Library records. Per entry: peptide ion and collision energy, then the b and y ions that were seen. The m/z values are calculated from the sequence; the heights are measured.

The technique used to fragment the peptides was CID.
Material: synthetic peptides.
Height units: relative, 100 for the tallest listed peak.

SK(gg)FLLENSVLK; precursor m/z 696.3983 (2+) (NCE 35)
(260.197 5%) y2
(330.177 20%) b2
(345.195 1%) y6++
(359.265 2%) y3
(401.737 1%) y7++
(446.297 6%) y4
(477.246 28%) b3
(531.813 5%) y9++
(560.340 20%) y5
(590.330 26%) b4
(652.882 7%) y10++
(689.383 28%) y6
(703.414 7%) b5
(802.467 50%) y7
(832.456 10%) b6
(915.551 49%) y8
(946.499 4%) b7
(1033.531 3%) b8
(1062.619 100%) y9
(1132.600 10%) b9
(1245.684 13%) b10

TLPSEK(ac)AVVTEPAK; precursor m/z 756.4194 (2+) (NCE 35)
(315.203 2%) y3
(444.245 3%) y4
(545.293 4%) y5
(644.361 3%) y6
(649.354 100%) y12++
(698.372 1%) b6
(743.430 1%) y7
(814.467 2%) y8
(868.477 2%) b8
(967.546 2%) b9
(984.572 2%) y9
(1068.594 2%) b10
(1197.636 2%) b11
(1297.700 6%) y12

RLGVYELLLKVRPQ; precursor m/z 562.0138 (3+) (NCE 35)
(244.129 8%) y2
(314.200 10%) y5++
(359.698 5%) b6++
(370.742 21%) y6++
(400.230 17%) y3
(416.240 19%) b7++
(426.282 6%) b4
(427.285 11%) y7++
(472.782 10%) b8++
(483.827 74%) y8++
(499.299 100%) y4
(529.324 4%) b9++
(548.348 6%) y9++
(589.346 7%) b5
(593.371 2%) b10++
(627.394 80%) y5
(629.880 6%) y10++
(642.906 12%) b11++
(707.924 3%) y12++
(718.388 64%) b6
(720.956 25%) b12++
(740.478 64%) y6
(764.466 9%) y13++
(769.482 7%) b13++
(831.472 57%) b7
(853.562 11%) y7
(944.556 48%) b8
(966.646 2%) y8
(1057.641 32%) b9

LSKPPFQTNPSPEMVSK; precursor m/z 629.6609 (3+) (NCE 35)
(201.123 3%) b2
(234.145 2%) y2
(329.218 7%) b3
(333.213 1%) y3
(345.678 5%) y6++
(399.729 6%) b7++
(426.271 2%) b4
(437.721 40%) y8++
(450.253 5%) b8++
(464.254 2%) y4
(494.742 12%) y9++
(507.274 23%) b9++
(545.266 5%) y10++
(555.801 2%) b10++
(593.296 2%) y5
(599.317 14%) b11++
(609.295 8%) y11++
(670.392 4%) b6
(690.349 53%) y6
(712.364 1%) b13++
(731.356 2%) y13++
(777.381 8%) y7
(779.882 75%) y14++
(798.451 15%) b7
(843.930 43%) y15++
(870.935 1%) b16++
(874.434 100%) y8
(887.446 27%) y16++
(899.499 5%) b8
(988.477 8%) y9
(1013.541 16%) b9
(1089.525 6%) y10

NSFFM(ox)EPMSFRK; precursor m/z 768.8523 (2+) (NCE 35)
(303.214 13%) y2
(349.151 39%) b3
(450.282 17%) y3
(496.219 13%) b4
(521.246 9%) y8++
(537.314 35%) y4
(594.781 39%) y9++
(643.254 13%) b5
(668.355 100%) y5
(695.800 13%) b11++
(711.831 65%) y11++
(894.450 61%) y7
(1000.390 9%) b8
(1041.486 48%) y8
(1087.422 9%) b9
(1188.554 43%) y9
(1335.622 9%) y10
(1390.592 9%) b11

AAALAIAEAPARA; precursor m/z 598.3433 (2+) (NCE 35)
(214.119 2%) b3
(246.156 2%) y2
(327.203 6%) b4
(398.240 20%) b5
(399.727 3%) y8++
(414.246 100%) y4
(485.283 45%) y5
(491.788 2%) y10++
(511.324 32%) b6
(527.306 4%) y11++
(553.819 42%) b12++
(582.361 26%) b7
(614.326 44%) y6
(685.363 57%) y7
(711.404 33%) b8
(782.441 92%) b9
(798.447 30%) y8
(869.484 15%) y9
(950.531 2%) b11
(982.568 1%) y10

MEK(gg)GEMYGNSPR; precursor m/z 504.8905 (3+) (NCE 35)
(175.119 5%) y1
(237.127 1%) y4++
(261.090 12%) b2
(265.638 1%) y5++
(272.172 8%) y2
(345.150 2%) b5++
(347.169 44%) y6++
(359.204 13%) y3
(410.670 23%) b6++
(412.690 18%) y7++
(473.247 27%) y4
(477.211 5%) y8++
(492.202 79%) b7++
(520.712 12%) b8++
(530.268 100%) y5
(560.250 6%) b4
(577.734 14%) b9++
(621.250 7%) b10++
(626.791 95%) y10++
(669.776 4%) b11++
(689.292 12%) b5
(691.312 28%) y11++
(693.331 53%) y6
(820.333 22%) b6
(824.372 3%) y7
(983.396 2%) b7
(1040.418 1%) b8

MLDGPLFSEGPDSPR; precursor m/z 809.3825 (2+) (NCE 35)
(245.132 1%) b2
(272.172 7%) y2
(359.204 11%) y3
(360.159 4%) b3
(417.180 2%) b4
(474.231 1%) y4
(496.228 2%) y9++
(514.233 3%) b5
(552.770 2%) y10++
(571.283 18%) y5
(601.296 15%) y11++
(627.317 10%) b6
(628.305 52%) y6
(629.807 21%) y12++
(687.320 24%) y13++
(743.862 9%) y14++
(757.348 24%) y7
(774.385 34%) b7
(844.380 100%) y8
(861.417 7%) b8
(990.460 17%) b9
(991.448 53%) y9
(1047.482 9%) b10
(1104.532 6%) y10
(1201.585 25%) y11
(1258.606 16%) y12
(1259.561 15%) b12
(1346.593 8%) b13
(1373.633 16%) y13